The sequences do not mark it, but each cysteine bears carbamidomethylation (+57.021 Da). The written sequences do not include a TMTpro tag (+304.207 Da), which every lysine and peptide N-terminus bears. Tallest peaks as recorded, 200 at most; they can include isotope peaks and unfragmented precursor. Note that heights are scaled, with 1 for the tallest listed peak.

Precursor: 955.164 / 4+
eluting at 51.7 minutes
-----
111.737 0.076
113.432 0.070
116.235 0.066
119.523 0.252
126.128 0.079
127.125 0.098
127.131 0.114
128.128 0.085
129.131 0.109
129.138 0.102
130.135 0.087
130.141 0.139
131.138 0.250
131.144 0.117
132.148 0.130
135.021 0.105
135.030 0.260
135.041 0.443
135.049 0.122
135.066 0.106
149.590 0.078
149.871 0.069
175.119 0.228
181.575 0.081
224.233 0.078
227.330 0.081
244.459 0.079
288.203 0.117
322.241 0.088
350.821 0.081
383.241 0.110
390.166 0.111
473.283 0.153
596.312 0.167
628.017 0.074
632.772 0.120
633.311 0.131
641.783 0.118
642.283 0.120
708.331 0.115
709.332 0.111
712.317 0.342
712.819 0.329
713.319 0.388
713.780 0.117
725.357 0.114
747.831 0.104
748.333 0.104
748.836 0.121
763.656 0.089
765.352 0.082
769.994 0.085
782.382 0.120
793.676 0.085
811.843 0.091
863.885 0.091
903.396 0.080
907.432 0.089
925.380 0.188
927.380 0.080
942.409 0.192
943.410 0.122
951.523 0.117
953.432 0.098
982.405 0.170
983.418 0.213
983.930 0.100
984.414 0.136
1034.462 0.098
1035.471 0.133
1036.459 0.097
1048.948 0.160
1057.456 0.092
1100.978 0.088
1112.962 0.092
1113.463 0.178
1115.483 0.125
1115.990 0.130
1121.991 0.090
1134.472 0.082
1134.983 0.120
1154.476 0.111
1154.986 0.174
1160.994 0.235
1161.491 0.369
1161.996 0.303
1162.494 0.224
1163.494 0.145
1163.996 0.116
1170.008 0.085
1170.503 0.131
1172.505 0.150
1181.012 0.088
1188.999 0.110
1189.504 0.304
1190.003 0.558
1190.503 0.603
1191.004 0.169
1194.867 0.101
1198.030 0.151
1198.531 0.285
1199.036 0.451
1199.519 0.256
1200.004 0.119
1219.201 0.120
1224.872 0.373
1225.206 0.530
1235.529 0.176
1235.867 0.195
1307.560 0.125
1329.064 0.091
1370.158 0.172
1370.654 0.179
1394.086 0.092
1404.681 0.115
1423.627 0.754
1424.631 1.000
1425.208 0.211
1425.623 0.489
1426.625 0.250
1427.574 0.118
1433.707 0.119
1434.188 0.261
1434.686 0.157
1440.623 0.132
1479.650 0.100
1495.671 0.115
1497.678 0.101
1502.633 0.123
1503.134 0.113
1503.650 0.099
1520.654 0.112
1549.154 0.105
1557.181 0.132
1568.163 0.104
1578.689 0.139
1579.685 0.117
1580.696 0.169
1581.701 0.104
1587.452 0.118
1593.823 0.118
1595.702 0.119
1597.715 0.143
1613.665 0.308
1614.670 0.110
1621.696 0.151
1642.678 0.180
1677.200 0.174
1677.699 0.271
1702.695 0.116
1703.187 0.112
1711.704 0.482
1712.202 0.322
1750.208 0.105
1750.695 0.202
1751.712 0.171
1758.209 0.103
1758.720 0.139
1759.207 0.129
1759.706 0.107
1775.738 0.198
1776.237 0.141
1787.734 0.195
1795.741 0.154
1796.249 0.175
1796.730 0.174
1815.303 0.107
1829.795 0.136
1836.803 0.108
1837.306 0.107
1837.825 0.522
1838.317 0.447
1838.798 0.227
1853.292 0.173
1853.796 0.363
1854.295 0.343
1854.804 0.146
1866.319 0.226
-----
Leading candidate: GCGEGCGPQGCPVCLAEETAPYESNEACGQLR (90%)
Modifications: only the fixed ones; Calculated monoisotopic mass: 3816.6231 Da; Explained intensity: 30%; Backbone bonds with an ion: 14 of 31; Protein match: IgGFc-binding protein (FCGBP, Q9Y6R7); Organism: Homo sapiens; Residues whose order the peaks leave open: G1-G3, P8-A16, P21-E23, S24-A27, G29-Q30
Peak identities:
175.119	y1
288.203	y2
473.283	y4
633.311	y5
1034.462	y9
1423.627	y12
712.317	y12++
747.831	y13++
1595.702	y14
1853.796	y16
708.331	b4
765.352	b5
925.380	b6
982.405	b7
596.312	c3
725.357	c4
782.382	c5
942.409	c6
1578.689	y14-NH3
1479.650	z13+H
1580.696	z14+H
1189.504	b9-H2O
1796.730	c14-H
390.166	internal PYE
126.128	reporter ion
127.125	reporter ion
127.131	reporter ion
128.128	reporter ion
129.131	reporter ion
129.138	reporter ion
130.135	reporter ion
130.141	reporter ion
131.138	reporter ion
131.144	reporter ion
132.148	reporter ion
712.819	y12++ 13C
713.319	y12++ 13C2
748.333	y13++ 13C
748.836	y13++ 13C2
943.410	c6 13C
1424.631	y12 13C
1425.623	y12 13C2
1426.625	y12 13C3
1579.685	y14-NH3 13C
1581.701	z14+H 13C
1854.804	y16 13C

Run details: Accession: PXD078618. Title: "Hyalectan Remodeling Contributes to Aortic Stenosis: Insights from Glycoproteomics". Sample from Homo sapiens. Recorded for this sample: material: aortic valve leaflet; extract: guanidine HCl extract, glycopeptide enriched (HILIC-Z); multiplexed groups: control valve, noncalcified and calcified regions of diseased valve, pooled reference. Digestion of the proteins employed trypsin. The peptide ions were fragmented by EThcD; the mass spectrometer was Orbitrap Ascend.